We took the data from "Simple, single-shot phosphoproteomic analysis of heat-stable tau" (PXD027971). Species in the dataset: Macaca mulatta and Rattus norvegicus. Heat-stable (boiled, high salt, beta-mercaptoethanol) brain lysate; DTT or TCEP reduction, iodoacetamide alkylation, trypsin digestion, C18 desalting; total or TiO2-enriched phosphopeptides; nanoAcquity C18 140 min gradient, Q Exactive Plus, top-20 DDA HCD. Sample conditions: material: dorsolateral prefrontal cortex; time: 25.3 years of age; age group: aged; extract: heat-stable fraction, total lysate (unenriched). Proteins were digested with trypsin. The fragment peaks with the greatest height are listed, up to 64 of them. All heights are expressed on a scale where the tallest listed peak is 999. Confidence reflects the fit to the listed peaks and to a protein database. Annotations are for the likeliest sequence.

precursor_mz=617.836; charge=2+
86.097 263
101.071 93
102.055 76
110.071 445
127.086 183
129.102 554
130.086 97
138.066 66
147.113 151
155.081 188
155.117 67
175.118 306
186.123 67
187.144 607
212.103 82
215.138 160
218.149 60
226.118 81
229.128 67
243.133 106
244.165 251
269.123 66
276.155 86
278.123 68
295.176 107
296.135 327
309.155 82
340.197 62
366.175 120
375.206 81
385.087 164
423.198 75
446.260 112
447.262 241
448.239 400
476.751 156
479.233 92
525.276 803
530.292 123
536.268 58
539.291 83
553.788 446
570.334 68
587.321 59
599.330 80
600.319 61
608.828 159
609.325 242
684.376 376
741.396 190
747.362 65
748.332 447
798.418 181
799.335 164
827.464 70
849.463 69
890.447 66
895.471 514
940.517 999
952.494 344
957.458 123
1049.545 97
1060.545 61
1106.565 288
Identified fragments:
y13^2+: 525.276
y11: 895.471
y14^2+: 553.788
y11^2+: 448.239
y8: 684.376
y12: 952.494
y1: 175.118
y14: 1106.565
prec-NH3^2+: 609.325
y9: 741.396
y10: 798.418
prec-H2O^2+: 608.828
y12^2+: 476.751
internal PGPGG: 366.175
y13: 1049.545
internal GPGP: 309.155
internal GPG: 212.103
internal PGGPGG: 423.198
b2: 186.123
y2-NH3: 229.128
internal GPGG: 269.123
b12: 890.447
b4: 340.197
b14: 1060.545
y7: 587.321
Proposed peptide: KGPGPGGPGGAGVAR
Confidence: 0.99
Matched intensity: 43% | Neutral mass: 1233.657 Da | Order taken from the database: G9-G12, V13-A14